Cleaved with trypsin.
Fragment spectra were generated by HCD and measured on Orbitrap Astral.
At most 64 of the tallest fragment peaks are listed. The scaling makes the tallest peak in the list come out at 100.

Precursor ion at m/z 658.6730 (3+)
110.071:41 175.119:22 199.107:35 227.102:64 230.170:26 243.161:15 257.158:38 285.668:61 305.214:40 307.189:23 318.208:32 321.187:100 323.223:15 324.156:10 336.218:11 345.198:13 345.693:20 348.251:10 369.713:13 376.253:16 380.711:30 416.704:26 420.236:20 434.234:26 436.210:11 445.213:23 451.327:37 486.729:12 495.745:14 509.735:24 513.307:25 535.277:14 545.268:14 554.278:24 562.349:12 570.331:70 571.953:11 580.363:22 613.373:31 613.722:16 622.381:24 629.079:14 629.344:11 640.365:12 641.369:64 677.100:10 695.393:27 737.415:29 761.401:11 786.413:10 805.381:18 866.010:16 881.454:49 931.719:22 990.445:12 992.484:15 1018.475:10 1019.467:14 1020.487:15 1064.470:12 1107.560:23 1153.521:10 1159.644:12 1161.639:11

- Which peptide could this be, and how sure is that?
  (+304.21)-AHGAPEPEGEDEK(+304.21) (0.99)

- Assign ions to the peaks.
  - b4²⁺, 321.187
- b3, 570.331
- int PE, 227.102
- b4, 641.369
- b3²⁺, 285.668
- y5, 881.454
- Imm-H, 110.071
- tag ion, 305.214
- b2²⁺, 257.158
- y1, 451.327
- int PE-CO, 199.107
- a4, 613.373
- y3, 695.393
- b6²⁺, 434.234
- b2, 513.307
- y7²⁺, 554.278
- y7, 1107.560
- y2, 580.363
- b1, 376.253
- y6-H2O, 992.484
- y7-H2O²⁺, 545.268
- b5²⁺, 369.713
- y2-H2O, 562.349
- a1, 348.251
- int PEP, 324.156